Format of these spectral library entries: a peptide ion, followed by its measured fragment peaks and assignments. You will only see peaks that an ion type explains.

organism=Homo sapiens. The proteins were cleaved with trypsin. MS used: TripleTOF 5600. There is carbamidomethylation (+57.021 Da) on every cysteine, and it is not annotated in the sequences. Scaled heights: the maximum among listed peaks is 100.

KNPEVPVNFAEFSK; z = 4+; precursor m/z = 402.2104
84.081 (9) imm K-NH3
147.113 (6) y1
212.102 (11) internal NP
216.132 (6) y2-H2O
227.102 (8) internal PE
234.145 (14) y2
243.146 (7) b2
262.121 (6) internal NF
326.172 (11) internal PEV
381.216 (17) y3
452.212 (16) b4-NH3
469.243 (100) b4
492.245 (13) y4-H2O
510.255 (41) y4
519.770 (28) y9++
550.298 (14) b5-H2O
551.288 (13) b5-NH3
568.302 (20) b5
581.304 (14) y5
728.349 (7) y6
842.418 (43) y7
861.440 (6) b8-NH3
878.462 (13) b8
941.491 (8) y8
Probability: 99%

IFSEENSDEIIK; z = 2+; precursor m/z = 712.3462
86.096 (45) imm L/I
102.056 (11) imm E
120.083 (22) imm F
147.113 (23) y1
233.166 (71) a2
243.135 (9) internal EI
244.095 (17) internal EN
260.194 (14) y2
261.163 (39) b2
330.187 (8) b3-H2O
348.189 (8) b3
446.156 (8) internal ENSD
459.224 (12) b4-H2O
502.327 (15) y4
703.840 (12) p-NH3++
801.421 (8) y7-NH3
818.415 (27) y7
904.390 (10) b8-H2O
947.485 (47) y8
1058.522 (8) y9-H2O
1076.526 (21) y9
1146.543 (9) y10-NH3
1163.552 (100) y10
1310.627 (17) y11
Probability: 99%

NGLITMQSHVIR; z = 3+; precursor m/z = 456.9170
84.043 (24) imm Q-NH3
86.097 (65) imm L/I
110.073 (25) imm H
172.071 (48) b2
175.118 (24) y1
257.163 (24) a3
268.127 (20) b3-NH3
285.154 (100) b3
387.276 (48) y3
435.741 (44) y7++
486.260 (88) y8++
524.336 (39) y4
534.292 (17) y9-NH3++
542.806 (65) y9++
599.339 (28) y10++
627.841 (17) y11++
722.403 (28) y6-NH3
870.465 (34) y7
971.521 (17) y8
Probability: 99%